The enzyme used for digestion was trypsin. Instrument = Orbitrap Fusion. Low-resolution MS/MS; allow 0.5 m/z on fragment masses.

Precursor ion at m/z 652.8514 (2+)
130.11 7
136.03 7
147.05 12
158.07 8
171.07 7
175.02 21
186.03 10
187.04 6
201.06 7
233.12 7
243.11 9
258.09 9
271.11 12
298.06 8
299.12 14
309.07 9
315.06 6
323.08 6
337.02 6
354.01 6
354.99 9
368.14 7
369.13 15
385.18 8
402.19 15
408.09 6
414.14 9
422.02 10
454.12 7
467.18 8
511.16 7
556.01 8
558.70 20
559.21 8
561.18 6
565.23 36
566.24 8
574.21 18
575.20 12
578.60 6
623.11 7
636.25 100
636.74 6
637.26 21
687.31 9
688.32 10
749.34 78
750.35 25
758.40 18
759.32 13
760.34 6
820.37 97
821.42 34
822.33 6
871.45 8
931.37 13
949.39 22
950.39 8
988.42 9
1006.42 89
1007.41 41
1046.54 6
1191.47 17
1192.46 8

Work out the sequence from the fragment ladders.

The neutral mass is 1303.688 Da for the 2+ precursor at m/z 652.8514.

y ions read from the C-terminal end; the starting point is water plus a proton (19.018):
y1 175.02: +156.00 = R
y3 402.19: +227.17 = maybe A + R, or K/Q + V, or L/I + N; order not shown
y4 565.23: +163.04 = Y
y5 636.25: +71.02 = A
y6 749.34: +113.09 = L/I
y7 820.37: +71.03 = A
y8 949.39: +129.02 = E
y9 1006.42: +57.03 = G
y11 1191.47: +185.05 = maybe A + N, or G + K/Q; order not shown
Gap between the last y ion and the whole peptide (MH+): 113.23 = L/I

In the b series, reading runs from the N-terminus and begins at a proton (1.007):
b2 171.07: +170.06 = maybe A + V, or G + L/I; order not shown
b3 299.12: +128.05 = K/Q

Joining the ladders at b 171.07 and y 1191.47: 56.84 = G

Sequence with mass gaps: LG(K/Q)GEALAY[gap 227.17]R. L stands for leucine or isoleucine, which have the same mass.

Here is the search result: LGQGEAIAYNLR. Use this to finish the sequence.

227.17 Da is NL, whose residues add up to 227.127.
The whole peptide comes to 1303.688 Da, against 1303.688 measured.

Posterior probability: 99%
Ions assigned: {"imm(Y)": 136.03, "y1-NH3": 158.07, "b2": 171.07, "y1": 175.02, "a3 or y2-NH3": 271.11, "b3": 299.12, "y3-NH3": 385.18, "y3": 402.19, "b5-H2O": 467.18, "y10-H2O²⁺": 558.70, "y4": 565.23, "y4+i": 566.24, "y5": 636.25, "y6": 749.34, "y6+i": 750.35, "y7": 820.37, "y7+i": 821.42, "y8-H2O": 931.37, "y8": 949.39, "y8+i": 950.39, "y9-H2O": 988.42, "y9": 1006.42, "y9+i": 1007.41, "y11": 1191.47, "y11+i": 1192.46}